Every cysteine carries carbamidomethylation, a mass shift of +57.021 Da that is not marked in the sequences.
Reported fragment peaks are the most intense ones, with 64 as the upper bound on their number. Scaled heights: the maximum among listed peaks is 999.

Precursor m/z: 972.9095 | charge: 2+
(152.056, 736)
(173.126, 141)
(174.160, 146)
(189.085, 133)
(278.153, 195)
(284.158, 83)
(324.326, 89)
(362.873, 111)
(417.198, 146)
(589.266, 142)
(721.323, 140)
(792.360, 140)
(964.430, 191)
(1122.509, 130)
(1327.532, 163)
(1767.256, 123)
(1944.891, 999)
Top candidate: TSIDNSSDDFAANT(fo)AEMK
Confidence: 0.35
Alternative assignments: something else (0.65)
Neutral mass: 1943.804 Da
Marked peaks:
- 278.153: y2
- 1327.532: y12
- 417.198: b4
- 589.266: y5-H2O
- 792.360: y7
- 721.323: y6
- 189.085: b2
- 284.158: b3-H2O

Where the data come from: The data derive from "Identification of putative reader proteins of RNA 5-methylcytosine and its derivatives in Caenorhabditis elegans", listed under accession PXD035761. The sample was taken from Caenorhabditis elegans. Experimental condition: material: whole worm lysate, RNA bait pulldown; time: gravid adult; medium: NGM plates with E. coli HB101. Proteolytic enzyme: trypsin. Acquired on Q Exactive. The peak lists were processed by MaxQuant, which moves fragments of known charge to their 1+ m/z.